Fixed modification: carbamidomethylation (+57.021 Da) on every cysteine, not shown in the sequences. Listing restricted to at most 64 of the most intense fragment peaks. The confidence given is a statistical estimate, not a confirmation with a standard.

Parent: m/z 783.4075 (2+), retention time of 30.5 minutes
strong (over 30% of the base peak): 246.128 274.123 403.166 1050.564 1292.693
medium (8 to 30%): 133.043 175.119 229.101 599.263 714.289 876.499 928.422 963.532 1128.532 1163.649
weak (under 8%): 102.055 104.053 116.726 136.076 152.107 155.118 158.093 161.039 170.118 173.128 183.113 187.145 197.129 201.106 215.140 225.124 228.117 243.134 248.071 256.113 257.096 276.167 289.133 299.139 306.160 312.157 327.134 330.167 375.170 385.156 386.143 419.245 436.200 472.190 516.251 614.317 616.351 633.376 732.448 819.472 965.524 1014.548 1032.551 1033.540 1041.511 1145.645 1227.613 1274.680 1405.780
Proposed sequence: CIELSSGSVK[hydroxyisobutyryl]LMR
Confidence: fairly confident
Elemental formula: C65H116N18O22S2; Calculated monoisotopic mass: 1564.7953 Da; Precursor mass error: +3.3 ppm; Share of listed intensity explained: 77%; Backbone bonds with an ion: 12 of 12; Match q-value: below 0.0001; Measured neutral mass: 1564.800 Da
Peak annotations:
* 102.06 = immonium E
* 104.05 = immonium M
* 133.04 = a1
* 158.09 = y1-NH3
* 175.12 = y1
* 215.14 = internal-IE-CO
* 225.12 = internal-IE-H2O
* 243.13 = internal-IE
* 246.13 = a2
* 256.11 = b2-H2O
* 274.12 = b2
* 289.13 = y2-NH3
* 306.16 = y2
* 312.16 = internal-ELS-H2O
* 330.17 = internal-ELS
* 375.17 = a3
* 385.16 = b3-H2O
* 403.17 = b3
* 419.25 = y3
* 516.25 = b4
* 616.35 = y4-NH3
* 633.38 = y4
* 732.45 = y5
* 819.47 = y6
* 876.50 = y7
* 963.53 = y8
* 1032.55 = y9-H2O
* 1033.54 = y9-NH3
* 1050.56 = y9
* 1145.65 = y10-H2O
* 1163.65 = y10
* 1274.68 = y11-H2O
* 1292.69 = y11
* 1405.78 = y12

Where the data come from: This one is from Mus musculus. Cleavage enzyme: trypsin. Which instrument and fragmentation? Q Exactive Plus and HCD.